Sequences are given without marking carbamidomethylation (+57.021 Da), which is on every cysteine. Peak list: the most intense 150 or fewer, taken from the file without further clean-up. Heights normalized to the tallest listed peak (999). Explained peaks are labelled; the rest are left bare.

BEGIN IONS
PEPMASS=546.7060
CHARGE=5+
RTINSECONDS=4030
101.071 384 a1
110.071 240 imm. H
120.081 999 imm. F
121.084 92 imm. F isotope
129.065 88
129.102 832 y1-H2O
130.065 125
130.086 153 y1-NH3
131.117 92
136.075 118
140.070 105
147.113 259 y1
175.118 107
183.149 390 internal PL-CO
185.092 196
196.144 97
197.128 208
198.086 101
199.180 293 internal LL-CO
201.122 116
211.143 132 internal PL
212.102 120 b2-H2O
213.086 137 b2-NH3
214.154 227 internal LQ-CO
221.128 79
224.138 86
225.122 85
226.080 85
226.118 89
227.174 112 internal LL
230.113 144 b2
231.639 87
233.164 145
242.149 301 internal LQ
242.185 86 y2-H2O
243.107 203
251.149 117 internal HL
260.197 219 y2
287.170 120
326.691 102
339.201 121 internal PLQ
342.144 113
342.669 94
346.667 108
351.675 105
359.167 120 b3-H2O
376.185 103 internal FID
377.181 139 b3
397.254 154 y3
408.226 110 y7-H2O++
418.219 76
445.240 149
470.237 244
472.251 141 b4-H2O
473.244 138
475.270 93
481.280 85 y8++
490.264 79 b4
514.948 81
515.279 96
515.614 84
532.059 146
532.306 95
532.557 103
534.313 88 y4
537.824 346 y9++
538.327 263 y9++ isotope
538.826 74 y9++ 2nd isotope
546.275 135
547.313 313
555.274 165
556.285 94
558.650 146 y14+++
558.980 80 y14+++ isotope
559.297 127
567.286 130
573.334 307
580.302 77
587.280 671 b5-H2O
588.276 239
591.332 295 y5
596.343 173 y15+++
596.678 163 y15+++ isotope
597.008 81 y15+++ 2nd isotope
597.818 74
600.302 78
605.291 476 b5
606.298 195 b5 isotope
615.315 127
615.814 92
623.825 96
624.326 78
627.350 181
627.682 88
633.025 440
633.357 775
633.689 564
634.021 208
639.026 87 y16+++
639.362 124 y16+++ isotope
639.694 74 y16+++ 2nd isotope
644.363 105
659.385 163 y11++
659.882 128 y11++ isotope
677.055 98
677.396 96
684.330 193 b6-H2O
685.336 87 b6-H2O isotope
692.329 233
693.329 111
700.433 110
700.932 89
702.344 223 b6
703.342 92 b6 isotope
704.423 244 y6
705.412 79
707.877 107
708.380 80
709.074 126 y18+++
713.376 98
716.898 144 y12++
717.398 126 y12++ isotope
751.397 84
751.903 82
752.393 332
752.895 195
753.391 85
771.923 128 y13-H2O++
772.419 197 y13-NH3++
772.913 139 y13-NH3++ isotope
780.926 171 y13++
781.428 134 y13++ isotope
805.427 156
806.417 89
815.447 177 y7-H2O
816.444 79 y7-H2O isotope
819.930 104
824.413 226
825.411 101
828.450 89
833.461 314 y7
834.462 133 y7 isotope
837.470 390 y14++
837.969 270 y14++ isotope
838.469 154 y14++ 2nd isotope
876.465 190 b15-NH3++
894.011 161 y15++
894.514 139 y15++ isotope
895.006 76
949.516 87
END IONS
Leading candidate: QTFIDPLQLLQDKDLKEIGHHLK
Posterior probability: 99%
PTMs: none
Formula: C124H201N33O36
Theoretical neutral mass: 2728.4912 Da
Share of listed intensity explained: 55%
Bond coverage: 20 of 22
Species: Homo sapiens
Neutral mass: 2728.494 Da
Residues the ladder does not order: Q1-T2, K13-D14

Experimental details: The sample was taken from Homo sapiens. Proteins were digested with trypsin. The peptide ions were fragmented by HCD.